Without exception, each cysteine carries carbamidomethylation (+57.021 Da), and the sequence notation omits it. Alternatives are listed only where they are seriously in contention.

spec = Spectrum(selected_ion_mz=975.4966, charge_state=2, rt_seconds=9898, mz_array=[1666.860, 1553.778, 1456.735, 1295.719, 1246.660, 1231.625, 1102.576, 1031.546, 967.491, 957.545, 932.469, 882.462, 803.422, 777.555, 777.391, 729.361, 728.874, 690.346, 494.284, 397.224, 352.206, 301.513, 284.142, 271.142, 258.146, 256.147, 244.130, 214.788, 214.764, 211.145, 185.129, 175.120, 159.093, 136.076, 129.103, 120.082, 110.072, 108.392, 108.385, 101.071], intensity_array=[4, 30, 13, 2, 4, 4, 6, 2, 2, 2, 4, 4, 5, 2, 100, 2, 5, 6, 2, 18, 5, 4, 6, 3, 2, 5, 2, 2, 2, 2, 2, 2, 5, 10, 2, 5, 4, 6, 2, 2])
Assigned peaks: 175.120 is y1 +R, 690.346 is y6, 803.422 is y7 +L, 932.469 is y8 +E, 1031.546 is y9 +V, 1102.576 is y10 +A, 1231.625 is y11 +E, 1456.735 is y13 +PQ, 728.874 is y13++, 1553.778 is y14 +P, 777.391 is y14++, 1666.860 is y15 +L, 882.462 is y16++ +P, 284.142 is b2 +WP, 397.224 is b3 +L, 494.284 is b4 +P, 256.147 is a2, 211.145 is int PL, 101.071 is imm(Q), 159.093 is imm(W)
Leading candidate: WPLPPQEAVELGGLQCR
Chance of being right: 0.99
Close rivals: none found
Modified residues: only the fixed ones | Molecular formula: C87H136N24O25S | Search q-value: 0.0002 | Protein match: FERM domain-containing protein 8 (FRMD8, A0A8V0X097) | Residues: 150-166 | Organism: Gallus gallus | Neutral mass: 1948.979 Da | Residues the ladder does not order: P5-Q6, G12-C16

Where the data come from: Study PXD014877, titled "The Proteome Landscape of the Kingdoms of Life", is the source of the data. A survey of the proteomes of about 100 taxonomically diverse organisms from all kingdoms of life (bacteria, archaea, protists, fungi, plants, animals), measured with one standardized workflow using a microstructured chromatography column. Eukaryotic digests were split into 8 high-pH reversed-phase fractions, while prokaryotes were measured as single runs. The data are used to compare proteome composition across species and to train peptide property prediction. Conditions of this sample: organism: Gallus gallus; fraction: high-pH fraction 7. The protease used was trypsin. Fragmentation was carried out by HCD, with Q Exactive as the instrument.